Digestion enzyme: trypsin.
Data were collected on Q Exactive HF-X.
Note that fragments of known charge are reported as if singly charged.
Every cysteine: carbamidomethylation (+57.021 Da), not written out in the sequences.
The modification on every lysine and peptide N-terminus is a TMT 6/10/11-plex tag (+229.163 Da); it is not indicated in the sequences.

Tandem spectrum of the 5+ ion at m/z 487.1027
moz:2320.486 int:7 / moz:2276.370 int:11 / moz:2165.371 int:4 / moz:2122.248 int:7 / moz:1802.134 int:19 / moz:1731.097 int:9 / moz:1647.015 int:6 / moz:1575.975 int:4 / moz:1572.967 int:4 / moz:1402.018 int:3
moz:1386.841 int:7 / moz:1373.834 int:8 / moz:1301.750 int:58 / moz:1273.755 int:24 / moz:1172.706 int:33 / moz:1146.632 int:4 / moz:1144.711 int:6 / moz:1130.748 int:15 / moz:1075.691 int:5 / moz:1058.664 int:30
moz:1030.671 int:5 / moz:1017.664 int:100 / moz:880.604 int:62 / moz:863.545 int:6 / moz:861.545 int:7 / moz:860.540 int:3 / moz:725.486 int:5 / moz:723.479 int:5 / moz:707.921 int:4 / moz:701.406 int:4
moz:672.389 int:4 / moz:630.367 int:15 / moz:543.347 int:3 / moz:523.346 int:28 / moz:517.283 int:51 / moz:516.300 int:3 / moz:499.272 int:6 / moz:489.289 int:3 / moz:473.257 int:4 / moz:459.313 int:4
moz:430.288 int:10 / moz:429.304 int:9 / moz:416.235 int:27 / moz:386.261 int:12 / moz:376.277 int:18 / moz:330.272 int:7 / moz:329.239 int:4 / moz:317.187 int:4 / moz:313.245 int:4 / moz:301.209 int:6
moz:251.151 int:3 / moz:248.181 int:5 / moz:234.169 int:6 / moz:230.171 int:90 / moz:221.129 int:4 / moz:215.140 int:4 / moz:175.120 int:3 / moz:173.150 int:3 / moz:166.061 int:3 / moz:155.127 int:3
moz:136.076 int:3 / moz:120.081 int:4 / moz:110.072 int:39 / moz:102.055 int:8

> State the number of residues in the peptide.
Number of residues: 13.

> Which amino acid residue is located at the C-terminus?
That is lysine (K).

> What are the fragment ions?
1017.664 is y4 | 230.171 is cleaved tag | 880.604 is y3 | 1301.750 is b8 | 517.283 is b3 | 110.072 is immonium H | 1172.706 is b7 | 1058.664 is b6 | 523.346 is y2 | 416.235 is b2 | 1273.755 is a8 | 1802.134 is y9 | 376.277 is y1 | 1130.748 is y5 | 630.367 is b4 | 1731.097 is y8 | 429.304 is int AK | 1373.834 is y7 | 102.055 is immonium E | 1144.711 is a7 | 301.209 is b1 | 499.272 is b3-H2O | 1030.671 is a6 | 672.389 is int AKNE | 120.081 is immonium F | 707.921 is b9++ | 701.406 is b5 | 215.140 is int TI | 489.289 is a3 | 543.347 is int AKN | 251.151 is int LH

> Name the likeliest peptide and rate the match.
ADTIAKNELHKFK 0.99

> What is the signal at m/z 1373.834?
The peak at m/z 1373.834 belongs to y7, i.e. the last 7 residues (NELHKFK), charge 1+.

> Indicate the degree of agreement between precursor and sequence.
We calculate m/z 487.1027, so the error is 0.0 ppm.

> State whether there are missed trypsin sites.
Missed cleavages: 2; C-terminal to K6 and K11.

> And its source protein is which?
Septin-11 (SEPTIN11, Q9NVA2), residues 185 to 197.